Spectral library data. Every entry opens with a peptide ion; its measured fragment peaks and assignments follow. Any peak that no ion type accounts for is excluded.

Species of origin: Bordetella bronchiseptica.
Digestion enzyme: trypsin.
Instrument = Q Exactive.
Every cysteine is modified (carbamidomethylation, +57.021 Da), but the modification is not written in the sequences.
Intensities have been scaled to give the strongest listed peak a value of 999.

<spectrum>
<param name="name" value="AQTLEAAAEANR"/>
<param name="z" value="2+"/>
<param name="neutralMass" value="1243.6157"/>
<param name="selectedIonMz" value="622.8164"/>
<data>
  <pt mass="101.072" i="486" assignment="imm. Q"/>
  <pt mass="102.055" i="268" assignment="imm. E"/>
  <pt mass="112.088" i="347" assignment="imm. R-NH3"/>
  <pt mass="157.109" i="152" assignment="y1-H2O"/>
  <pt mass="158.093" i="279" assignment="y1-NH3"/>
  <pt mass="175.119" i="999" assignment="y1"/>
  <pt mass="183.077" i="205" assignment="b2-NH3"/>
  <pt mass="200.103" i="286" assignment="b2"/>
  <pt mass="283.139" i="116" assignment="b3-H2O"/>
  <pt mass="560.281" i="151" assignment="y5"/>
  <pt mass="631.313" i="115" assignment="y6"/>
  <pt mass="702.354" i="198" assignment="y7"/>
  <pt mass="831.393" i="123" assignment="y8"/>
  <pt mass="1045.531" i="106" assignment="y10"/>
</data>
</spectrum>
Assignment confidence: confident

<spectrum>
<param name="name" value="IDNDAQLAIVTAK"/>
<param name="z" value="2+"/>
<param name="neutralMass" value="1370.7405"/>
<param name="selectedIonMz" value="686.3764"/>
<data>
  <pt mass="101.071" i="409" assignment="imm. Q"/>
  <pt mass="129.102" i="999" assignment="y1-H2O"/>
  <pt mass="130.086" i="385" assignment="y1-NH3"/>
  <pt mass="145.097" i="246" assignment="int(TA-CO)"/>
  <pt mass="147.113" i="663" assignment="y1"/>
  <pt mass="155.081" i="139" assignment="int(TA-H2O)"/>
  <pt mass="157.133" i="189" assignment="int(LA-CO)"/>
  <pt mass="173.092" i="362" assignment="int(TA)"/>
  <pt mass="185.128" i="219" assignment="int(LA)"/>
  <pt mass="200.103" i="220" assignment="int(AQ)"/>
  <pt mass="200.139" i="404" assignment="y2-H2O"/>
  <pt mass="201.123" i="828" assignment="a2"/>
  <pt mass="202.082" i="182" assignment="int(DN-CO)"/>
  <pt mass="218.149" i="481" assignment="y2"/>
  <pt mass="229.118" i="832" assignment="b2"/>
  <pt mass="230.077" i="762" assignment="int(DN)"/>
  <pt mass="242.149" i="161" assignment="int(QL)"/>
  <pt mass="301.114" i="224" assignment="int(NDA)"/>
  <pt mass="313.187" i="282" assignment="int(AQL)"/>
  <pt mass="315.128" i="182" assignment="int(DAQ)"/>
  <pt mass="319.197" i="984" assignment="y3"/>
  <pt mass="343.159" i="164" assignment="b3"/>
  <pt mass="345.103" i="574" assignment="int(DND)"/>
  <pt mass="416.140" i="290" assignment="int(DNDA)"/>
  <pt mass="418.264" i="850" assignment="y4"/>
  <pt mass="458.188" i="247" assignment="b4"/>
  <pt mass="531.349" i="475" assignment="y5"/>
  <pt mass="602.387" i="756" assignment="y6"/>
  <pt mass="715.471" i="754" assignment="y7"/>
  <pt mass="826.510" i="231" assignment="y8-NH3"/>
  <pt mass="843.530" i="459" assignment="y8"/>
  <pt mass="914.564" i="366" assignment="y9"/>
  <pt mass="1029.587" i="161" assignment="y10"/>
  <pt mass="1143.637" i="134" assignment="y11"/>
  <pt mass="1258.664" i="283" assignment="y12"/>
</data>
</spectrum>
Assignment confidence: confident